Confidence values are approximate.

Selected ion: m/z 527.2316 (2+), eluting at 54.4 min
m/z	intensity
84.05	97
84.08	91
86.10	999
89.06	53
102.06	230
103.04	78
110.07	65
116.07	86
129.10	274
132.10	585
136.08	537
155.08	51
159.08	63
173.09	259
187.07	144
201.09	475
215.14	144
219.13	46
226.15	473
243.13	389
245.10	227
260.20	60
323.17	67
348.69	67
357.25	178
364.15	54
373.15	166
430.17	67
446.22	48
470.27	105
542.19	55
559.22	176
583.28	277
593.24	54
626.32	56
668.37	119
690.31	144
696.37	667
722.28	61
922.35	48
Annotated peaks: 132.10 y1 +L, 446.22 y4 +QGE, 690.31 y6 +PM(ox), 201.09 b2 +AE, 364.15 b3 +Y, 922.35 b8, 243.13 y2-H2O, 626.32 y6-CH4SO, 173.09 a2, 159.08 GE-CO internal, 187.07 GE internal, 245.10 PM(ox) internal, 373.15 PM(ox)Q internal, 430.17 PM(ox)QG internal, 559.22 PM(ox)QGE internal, 84.05 Imm-E-H2O, 86.10 Imm-L/I, 102.06 Imm-E, 136.08 Imm-Y
Best candidate: AEYPM(ox)QGEL
Probability correct: 99%
Modified residues: oxidation on M5; Elemental formula: C45H68N10O17S; Calculated mass: 1052.4485 Da; Matched intensity: 61%; Bond coverage: 4 of 8; Observed mass: 1052.449 Da; Order not shown by the fragments: A1-E2, P4-M5, Q6-E8

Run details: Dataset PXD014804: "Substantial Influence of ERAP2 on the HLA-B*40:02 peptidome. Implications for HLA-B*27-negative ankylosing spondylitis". Origin (species): Homo sapiens. Sample details: strain: HMy2.C1R transfected with HLA-B*40:02; material: B lymphoblastoid cells; extract: HLA class I-bound peptides (W6/32 immunoaffinity, acid elution). Digestion protocol: none (no protease). The peptide ions were fragmented by HCD; the mass spectrometer was Q Exactive.